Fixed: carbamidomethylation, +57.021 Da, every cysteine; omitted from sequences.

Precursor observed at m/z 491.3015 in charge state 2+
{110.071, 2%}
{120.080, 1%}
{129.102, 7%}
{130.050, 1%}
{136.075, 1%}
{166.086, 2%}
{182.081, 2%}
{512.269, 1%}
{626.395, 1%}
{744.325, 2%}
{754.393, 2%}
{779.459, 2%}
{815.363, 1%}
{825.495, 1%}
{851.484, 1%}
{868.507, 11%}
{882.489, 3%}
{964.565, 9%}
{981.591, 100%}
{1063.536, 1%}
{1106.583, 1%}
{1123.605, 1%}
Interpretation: RAQPAVRAL [0.90]
Mods: none
Elemental formula: C42H76N16O11
Precursor mass error: +0.5 ppm
Protein: Zyxin (ZYX, Q15942)
Protein positions: 393-401
Peak labels:
  626.40 y6
  779.46 b7
  825.50 y8
  981.59 p

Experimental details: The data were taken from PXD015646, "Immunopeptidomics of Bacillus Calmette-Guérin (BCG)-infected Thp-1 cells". Experimental condition: organism: Homo sapiens infected with Mycobacterium bovis BCG; strain: THP-1; material: macrophage-like cells (PMA-differentiated); treatment: infection with BCG-GFP; extract: HLA class I-bound peptides (W6/32 immunoprecipitation); fraction: pooled odd HPLC fractions. No protease was added before measurement. The mass spectrometer was Orbitrap Fusion Lumos.